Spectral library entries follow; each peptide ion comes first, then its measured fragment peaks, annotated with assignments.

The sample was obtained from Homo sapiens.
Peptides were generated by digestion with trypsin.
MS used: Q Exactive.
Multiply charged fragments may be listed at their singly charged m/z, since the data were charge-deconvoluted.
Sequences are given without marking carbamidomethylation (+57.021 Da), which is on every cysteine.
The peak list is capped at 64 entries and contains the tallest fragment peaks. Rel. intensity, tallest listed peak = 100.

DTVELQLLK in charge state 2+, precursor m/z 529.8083
120.081|13  129.066|9  129.103|8 [y1-H2O+]  130.086|5 [y1-NH3+]
133.043|15  136.075|4  144.065|37  147.113|10 [y1+]
155.083|4  157.133|4  158.115|10  159.091|4
165.275|4  173.129|6 [internal TV-CO]  178.055|4  185.165|9
185.671|3  189.087|39 [a2+]  199.072|10 [b2-H2O+]  199.181|7
201.124|26 [internal TV]  213.162|6  217.081|27 [b2+]  217.326|4
227.906|4  229.118|11 [internal VE]  260.197|12 [y2+]  270.145|8
296.703|4  298.140|25 [b3-H2O+]  308.089|4  325.113|6
371.194|4 [internal ELQ]  373.280|4 [y3+]  383.072|4  397.320|4
403.045|3  407.588|5  428.134|20  458.208|4
459.641|33  473.635|27  501.178|6  501.338|5 [y4+]
506.734|5  516.188|8  520.322|10  583.350|5
614.425|32 [y5+]  632.483|6  687.422|4  716.360|4
743.466|100 [y6+]  842.538|68 [y7+]  846.494|5  1058.367|9
Certainty: 0.99